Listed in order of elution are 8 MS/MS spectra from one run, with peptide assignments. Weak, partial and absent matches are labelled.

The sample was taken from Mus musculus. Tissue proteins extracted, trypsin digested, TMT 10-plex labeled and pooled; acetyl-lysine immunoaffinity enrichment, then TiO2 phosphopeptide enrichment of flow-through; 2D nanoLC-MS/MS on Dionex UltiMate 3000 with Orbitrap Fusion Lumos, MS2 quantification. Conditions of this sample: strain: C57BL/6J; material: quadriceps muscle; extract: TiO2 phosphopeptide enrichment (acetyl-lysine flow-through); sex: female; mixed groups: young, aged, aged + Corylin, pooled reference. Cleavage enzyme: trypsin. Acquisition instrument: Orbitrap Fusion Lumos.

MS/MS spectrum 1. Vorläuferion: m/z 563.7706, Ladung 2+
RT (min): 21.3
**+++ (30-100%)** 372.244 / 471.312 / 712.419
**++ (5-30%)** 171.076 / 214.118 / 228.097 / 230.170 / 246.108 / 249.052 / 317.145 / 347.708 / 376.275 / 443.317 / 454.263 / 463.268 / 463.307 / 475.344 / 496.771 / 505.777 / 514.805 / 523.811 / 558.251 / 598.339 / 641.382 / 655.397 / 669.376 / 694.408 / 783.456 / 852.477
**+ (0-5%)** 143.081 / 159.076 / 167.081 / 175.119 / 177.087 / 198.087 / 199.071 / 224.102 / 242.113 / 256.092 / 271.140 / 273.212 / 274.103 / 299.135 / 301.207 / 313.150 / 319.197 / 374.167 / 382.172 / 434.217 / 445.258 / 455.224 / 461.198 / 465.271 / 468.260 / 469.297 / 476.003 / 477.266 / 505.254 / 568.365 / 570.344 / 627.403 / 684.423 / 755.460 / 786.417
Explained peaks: y2+ +TG at 177.087 | b1+ +[TMT6plex]-A at 301.207 | b2+ +A at 372.244 | b3+ +V at 471.312 | b4+ +P at 568.365 | b5+ +S at 655.397 | b6+ +G at 712.419 | b7+ +A at 783.456 | y2-H2O+ at 159.076 | y3-H3PO4+ at 246.108 | y4-H3PO4+ at 317.145 | y5-H3PO4+ at 374.167 | y6-H3PO4+ at 461.198 | y7-H3PO4+ at 558.251 | b6-H2O+ at 694.408 | b8-H3PO4+ at 852.477 | a1+ at 273.212 | a3+ at 443.317 | a5+ at 627.403 | a6+ at 684.423 | a7+ at 755.460 | PSG-H2O internal at 224.102 | PSG internal at 242.113 | PSGA internal at 313.150 | whole tag at 230.170
Interpretation: [TMT6plex]-AAVPSGAS[Phospho]TG
Match confidence: 85%
Alternatives: [TMT6plex]-AAVPSGAST[Phospho]G (prob. 15%)
Intensity explained: 56%

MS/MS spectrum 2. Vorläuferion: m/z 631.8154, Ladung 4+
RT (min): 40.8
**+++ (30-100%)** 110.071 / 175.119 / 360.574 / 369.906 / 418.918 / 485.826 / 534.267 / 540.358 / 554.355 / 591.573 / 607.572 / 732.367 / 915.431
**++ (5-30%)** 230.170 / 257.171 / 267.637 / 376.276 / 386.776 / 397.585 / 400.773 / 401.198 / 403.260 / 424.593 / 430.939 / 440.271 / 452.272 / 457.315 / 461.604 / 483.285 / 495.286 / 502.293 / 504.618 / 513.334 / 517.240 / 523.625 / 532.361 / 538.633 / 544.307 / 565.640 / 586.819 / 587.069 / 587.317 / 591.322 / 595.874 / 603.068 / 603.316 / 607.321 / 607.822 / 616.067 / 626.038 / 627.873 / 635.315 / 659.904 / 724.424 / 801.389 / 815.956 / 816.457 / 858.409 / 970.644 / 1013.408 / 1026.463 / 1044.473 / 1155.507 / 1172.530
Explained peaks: y1+ +R at 175.119 | y4+ +PFD at 534.267 | y4++ at 267.637 | y5+ +T at 635.315 | y6+ +P at 732.367 | y9+ +GGS[Phospho] at 1013.408 | b3++ +[TMT6plex]-K[TMT6plex]NV at 400.773 | b4++ +L at 457.315 | b5+ +G at 970.644 | b5++ at 485.826 | b6++ +H at 554.355 | b6+++ at 369.906 | b7++ +M[Oxidation] at 627.873 | b7+++ at 418.918 | b8+++ +Q at 461.604 | b9+++ +Q[Deamidated] at 504.618 | b10+++ +G at 523.625 | y4-NH3+ at 517.240 | y7-H3PO4+ at 801.389 | y7-H3PO4++ at 401.198 | y8-H3PO4+ at 858.409 | y9-H3PO4+ at 915.431 | y10-H3PO4+ at 1044.473 | y11-H3PO4+ at 1172.530 | precursor-H3PO4++++ at 607.321 | imm(H) at 110.071 | whole tag at 230.170
Interpretation: [TMT6plex]-K[TMT6plex]NVLGHM[Oxidation]QQ[Deamidated]GGS[Phospho]PTPFDR
Match confidence: 85%
Alternatives: none in contention
Intensity explained: 54%; From protein: ATP-dependent 6-phosphofructokinase, muscle type (Pfkm, P47857)

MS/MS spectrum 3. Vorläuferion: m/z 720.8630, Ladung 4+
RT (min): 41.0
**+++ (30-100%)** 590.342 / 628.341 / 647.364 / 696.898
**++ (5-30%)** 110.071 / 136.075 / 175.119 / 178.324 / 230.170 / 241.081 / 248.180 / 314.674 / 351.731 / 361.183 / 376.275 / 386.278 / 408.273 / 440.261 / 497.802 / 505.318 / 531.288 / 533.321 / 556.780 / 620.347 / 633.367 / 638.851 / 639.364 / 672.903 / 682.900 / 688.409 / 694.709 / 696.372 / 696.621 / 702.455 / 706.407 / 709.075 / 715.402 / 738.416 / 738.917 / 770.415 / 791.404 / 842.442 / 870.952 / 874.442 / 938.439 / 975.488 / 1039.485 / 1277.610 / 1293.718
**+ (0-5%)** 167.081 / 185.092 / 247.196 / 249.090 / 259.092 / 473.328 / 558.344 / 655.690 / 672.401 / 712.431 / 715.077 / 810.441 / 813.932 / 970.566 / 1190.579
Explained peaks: y1+ +R at 175.119 | y3+ +AD at 361.183 | y5+ +GI at 531.288 | y6+ +P at 628.341 | y6++ at 314.674 | y7+ +Y at 791.404 | y8+ +M[Oxidation] at 938.439 | y9+ +T at 1039.485 | b2+ +[TMT6plex]-K[TMT6plex]D at 702.455 | b2++ at 351.731 | b3++ +L at 408.273 | b7++ at 639.364 | b9++ +VM[Dioxidation] at 770.415 | b10++ +S at 813.932 | b11++ +G at 842.442 | b12++ +G at 870.952 | y8-CH4SO+ at 874.442 | y9-CH4SO+ at 975.488 | y12-CH4SO+ at 1190.579 | y13-CH4SO+ at 1277.610 | imm(Y) at 136.075 | whole tag at 230.170
Interpretation: [TMT6plex]-K[TMT6plex]DLYANNVM[Dioxidation]SGGTTM[Oxidation]YPGIADR
Match confidence: 90%
Alternatives: none in contention
Intensity explained: 38%; From protein: Actin, alpha skeletal muscle (Acta1, P68134)

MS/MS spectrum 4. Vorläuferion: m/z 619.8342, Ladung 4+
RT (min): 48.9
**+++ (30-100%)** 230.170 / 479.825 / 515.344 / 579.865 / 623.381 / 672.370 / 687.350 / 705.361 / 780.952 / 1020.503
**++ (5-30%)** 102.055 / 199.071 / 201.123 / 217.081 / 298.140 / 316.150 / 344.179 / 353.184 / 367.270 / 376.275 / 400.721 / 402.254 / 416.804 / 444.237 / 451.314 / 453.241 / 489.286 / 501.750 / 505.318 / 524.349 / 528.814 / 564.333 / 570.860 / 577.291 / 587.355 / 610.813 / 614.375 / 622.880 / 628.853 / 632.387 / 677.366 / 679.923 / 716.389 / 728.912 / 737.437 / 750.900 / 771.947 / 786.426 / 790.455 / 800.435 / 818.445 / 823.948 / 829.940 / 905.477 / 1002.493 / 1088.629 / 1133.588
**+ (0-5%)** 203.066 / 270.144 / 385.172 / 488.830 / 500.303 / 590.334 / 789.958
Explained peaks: y1+ +K[TMT6plex] at 376.275 | y2++ +K[TMT6plex] at 367.270 | y3++ +V at 416.804 | y4++ +S[Phospho] at 500.303 | y5++ +G at 528.814 | y6++ +A at 564.333 | y7++ +E at 628.853 | y8++ +S at 672.370 | y9++ +L at 728.912 | y10++ +N[Deamidated] at 786.426 | y11++ +S at 829.940 | b2+ +[TMT6plex]-TA at 402.254 | b3+ +S at 489.286 | b5+ +ES at 705.361 | b6+ +I at 818.445 | b7+ +S at 905.477 | b8+ +N[Deamidated] at 1020.503 | b9+ +L at 1133.588 | y4-H3PO4++ at 451.314 | y5-H3PO4++ at 479.825 | y6-H3PO4++ at 515.344 | y7-H3PO4++ at 579.865 | y8-H3PO4++ at 623.381 | y9-H3PO4++ at 679.923 | y10-H3PO4++ at 737.437 | y11-H3PO4++ at 780.952 | b5-H2O+ at 687.350 | b6-H2O+ at 800.435 | b8-H2O+ at 1002.493 | a5+ at 677.366 | a6+ at 790.455 | SE-H2O internal at 199.071 | SI internal at 201.123 | SN[Deamidated] internal at 203.066 | SE internal at 217.081 | ISN[Deamidated]-H2O internal at 298.140 | ISN[Deamidated] internal at 316.150 | imm(E) at 102.055 | whole tag at 230.170
Interpretation: [TMT6plex]-TASESISN[Deamidated]LSEAGS[Phospho]VK[TMT6plex]K[TMT6plex]
Match confidence: 90%
Alternatives: none in contention
Intensity explained: 82%; From protein: CAP-Gly domain-containing linker protein 1 (Clip1, Q922J3)

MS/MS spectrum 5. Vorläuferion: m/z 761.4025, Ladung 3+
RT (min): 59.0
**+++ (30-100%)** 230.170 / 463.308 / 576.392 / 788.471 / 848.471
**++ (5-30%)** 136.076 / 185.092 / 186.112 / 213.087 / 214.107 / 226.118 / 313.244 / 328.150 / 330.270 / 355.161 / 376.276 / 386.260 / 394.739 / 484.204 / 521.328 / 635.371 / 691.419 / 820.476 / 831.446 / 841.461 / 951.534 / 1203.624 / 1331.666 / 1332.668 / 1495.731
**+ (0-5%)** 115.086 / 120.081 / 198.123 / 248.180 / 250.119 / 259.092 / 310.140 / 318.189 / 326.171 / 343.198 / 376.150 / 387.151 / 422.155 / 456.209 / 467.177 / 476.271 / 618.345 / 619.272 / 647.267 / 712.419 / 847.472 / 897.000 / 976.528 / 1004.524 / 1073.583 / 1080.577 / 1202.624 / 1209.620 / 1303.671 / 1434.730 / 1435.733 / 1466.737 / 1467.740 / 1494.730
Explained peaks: y1+ +K[TMT6plex] at 376.276 | y2+ +S at 463.308 | y3+ +L at 576.392 | y4+ +D at 691.419 | y5+ +P at 788.471 | y5++ at 394.739 | y6+ +Y at 951.534 | y6++ at 476.271 | y7+ +E at 1080.577 | y8+ +E at 1209.620 | y10+ +PQ at 1434.730 | b4+ at 848.471 | b6+ +PQ at 1073.583 | b7+ +E at 1202.624 | b8+ +E at 1331.666 | b9+ +Y at 1494.730 | b4-NH3+ at 831.446 | a4+ at 820.476 | a8+ at 1303.671 | a9+ at 1466.737 | PD-CO internal at 185.092 | PQ-CO internal at 198.123 | PD internal at 213.087 | PQ internal at 226.118 | EE internal at 259.092 | K[Succinyl]P internal at 326.171 | PQE internal at 355.161 | YPD internal at 376.150 | QEE internal at 387.151 | EEY internal at 422.155 | PQEE internal at 484.204 | PQEEY internal at 647.267 | imm(Y) at 136.076 | whole tag at 230.170 | b7+ iso1 at 1203.624 | b8+ iso1 at 1332.668 | y10+ iso1 at 1435.733 | a9+ iso1 at 1467.740 | b9+ iso1 at 1495.731
Interpretation: [TMT6plex]-LNYK[Succinyl]PQEEYPDLSK[TMT6plex]
Match confidence: 90%
Alternatives: none in contention
Intensity explained: 82%; From protein: Creatine kinase M-type (Ckm, P07310)

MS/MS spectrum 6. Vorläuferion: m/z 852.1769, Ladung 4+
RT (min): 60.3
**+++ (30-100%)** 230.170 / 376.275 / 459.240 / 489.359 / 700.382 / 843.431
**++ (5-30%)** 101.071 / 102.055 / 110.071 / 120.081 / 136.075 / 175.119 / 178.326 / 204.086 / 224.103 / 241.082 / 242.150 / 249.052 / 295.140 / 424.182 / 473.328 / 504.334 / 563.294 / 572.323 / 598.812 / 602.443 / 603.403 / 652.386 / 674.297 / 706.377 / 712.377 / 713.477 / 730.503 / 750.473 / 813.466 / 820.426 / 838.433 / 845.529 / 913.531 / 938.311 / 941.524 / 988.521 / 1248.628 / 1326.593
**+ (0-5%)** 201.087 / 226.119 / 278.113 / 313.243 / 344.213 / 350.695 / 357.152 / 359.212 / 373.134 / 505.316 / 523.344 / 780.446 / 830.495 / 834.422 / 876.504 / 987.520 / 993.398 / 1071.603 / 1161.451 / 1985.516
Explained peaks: y1+ +K[TMT6plex] at 376.275 | y2+ +I at 489.359 | y3+ +L at 602.443 | y4+ +Q at 730.503 | y5+ +D at 845.529 | b1+ +[TMT6plex]-N at 344.213 | b2+ +D at 459.240 | b3+ +L at 572.323 | b4+ +Q at 700.382 | b5+ +L at 813.466 | b6+ +Q at 941.524 | y4-NH3+ at 713.477 | a6+ at 913.531 | AE internal at 201.087 | LQ internal at 242.150 | imm(Q) at 101.071 | imm(E) at 102.055 | whole tag at 230.170
Interpretation: [TMT6plex]-NDLQLQVQAEAEGLADAEERC[Methylthio]DQLIK[TMT6plex] picked at isotope +2
Match confidence: 55%
Alternatives: [TMT6plex]-NDLQLQVQ[Deamidated]AEAEGLADAEERC[Methylthio]DQLIK[TMT6plex] picked at isotope +1 (prob. 35%)
From protein: Myosin-2 (Myh2, G3UW82)

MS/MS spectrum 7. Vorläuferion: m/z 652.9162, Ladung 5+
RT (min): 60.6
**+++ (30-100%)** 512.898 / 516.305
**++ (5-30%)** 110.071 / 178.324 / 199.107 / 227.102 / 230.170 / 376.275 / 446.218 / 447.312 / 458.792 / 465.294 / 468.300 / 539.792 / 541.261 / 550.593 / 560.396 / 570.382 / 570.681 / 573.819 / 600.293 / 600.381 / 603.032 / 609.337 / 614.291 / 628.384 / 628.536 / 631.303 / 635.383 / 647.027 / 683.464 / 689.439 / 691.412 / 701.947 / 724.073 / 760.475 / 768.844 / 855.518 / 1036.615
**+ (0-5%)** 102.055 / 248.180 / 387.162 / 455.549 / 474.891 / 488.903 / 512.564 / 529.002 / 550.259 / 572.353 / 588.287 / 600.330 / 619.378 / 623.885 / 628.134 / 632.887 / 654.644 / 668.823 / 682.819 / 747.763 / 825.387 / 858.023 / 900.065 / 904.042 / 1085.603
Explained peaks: y1+ +K[TMT6plex] at 376.275 | y2+ +A at 447.312 | y3+ +L at 560.396 | y4+ +E at 689.439 | y5+ +A at 760.475 | y6++ +R at 458.792 | y7++ +D at 516.305 | y8++ +D at 573.819 | y9++ +A at 609.337 | b4++ at 465.294 | b5++ +C[Methylthio] at 539.792 | b6++ +C[Methylthio] at 614.291 | b7++ +H at 682.819 | b7+++ at 455.549 | b9++ +GD at 768.844 | b9+++ at 512.898 | b10++ +L at 825.387 | b10+++ at 550.593 | b11+++ +L at 588.287 | b12+++ +E at 631.303 | b19+++ at 900.065 | y9-H2O++ at 600.330 | DDR internal at 387.162 | imm(E) at 102.055 | imm(H) at 110.071 | whole tag at 230.170
Interpretation: [TMT6plex]-VNK[TMT6plex]EC[Methylthio]C[Methylthio]HGDLLEC[Methylthio]ADDRAELAK[TMT6plex] picked at isotope +3
Match confidence: 99%
Alternatives: none in contention
Intensity explained: 63%; From protein: Albumin (Alb, P07724)

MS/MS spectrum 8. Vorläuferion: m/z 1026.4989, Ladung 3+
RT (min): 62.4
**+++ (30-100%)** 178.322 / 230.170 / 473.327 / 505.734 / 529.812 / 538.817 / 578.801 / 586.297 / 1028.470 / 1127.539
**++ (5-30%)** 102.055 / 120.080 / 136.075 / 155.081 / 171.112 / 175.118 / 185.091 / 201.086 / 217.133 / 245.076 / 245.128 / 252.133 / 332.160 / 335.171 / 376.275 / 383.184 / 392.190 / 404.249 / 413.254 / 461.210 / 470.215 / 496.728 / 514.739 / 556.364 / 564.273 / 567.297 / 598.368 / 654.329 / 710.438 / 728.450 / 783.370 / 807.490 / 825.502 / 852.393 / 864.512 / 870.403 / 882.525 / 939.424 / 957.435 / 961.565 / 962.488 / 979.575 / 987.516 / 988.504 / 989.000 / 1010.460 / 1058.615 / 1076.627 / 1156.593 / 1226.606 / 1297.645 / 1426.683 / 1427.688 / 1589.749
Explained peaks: y1+ +K[TMT6plex] at 376.275 | y2+ +P at 473.327 | y5+ +PGT at 728.450 | y6+ +P at 825.502 | y6++ at 413.254 | y7+ +G at 882.525 | y8+ +P at 979.575 | y9+ +P at 1076.627 | y9++ at 538.817 | b3+ +[TMT6plex]-SSY at 567.297 | b4+ +S at 654.329 | b5+ +E at 783.370 | b6+ +S at 870.403 | b7+ +S at 957.435 | b8+ +A at 1028.470 | b9+ +V at 1127.539 | b10+ +V at 1226.606 | b11+ +A at 1297.645 | b12+ +E at 1426.683 | b13+ +Y at 1589.749 | y3-H2O+ at 556.364 | y5-H2O+ at 710.438 | y6-H2O+ at 807.490 | y6-H2O++ at 404.249 | y7-H2O+ at 864.512 | y8-H2O+ at 961.565 | y9-H2O+ at 1058.615 | y9-H2O++ at 529.812 | b6-H2O+ at 852.393 | b7-H2O+ at 939.424 | b8-H2O+ at 1010.460 | PG internal at 155.081 | AV internal at 171.112 | AE internal at 201.086 | PF-CO internal at 217.133 | PF internal at 245.128 | PPG internal at 252.133 | imm(E) at 102.055 | imm(F) at 120.080 | imm(Y) at 136.075 | whole tag at 230.170 | b12+ iso1 at 1427.688
Interpretation: [TMT6plex]-SSYSESSAVVAEYPFS[Phospho]PPGPPGTPK[TMT6plex] picked at isotope +1
Match confidence: 60%
Alternatives: [TMT6plex]-SSYSESSAVVAEYPFSPPGPPGT[Phospho]PK[TMT6plex] picked at isotope +1 (prob. 40%)
From protein: Titin (Ttn, A2ASS6)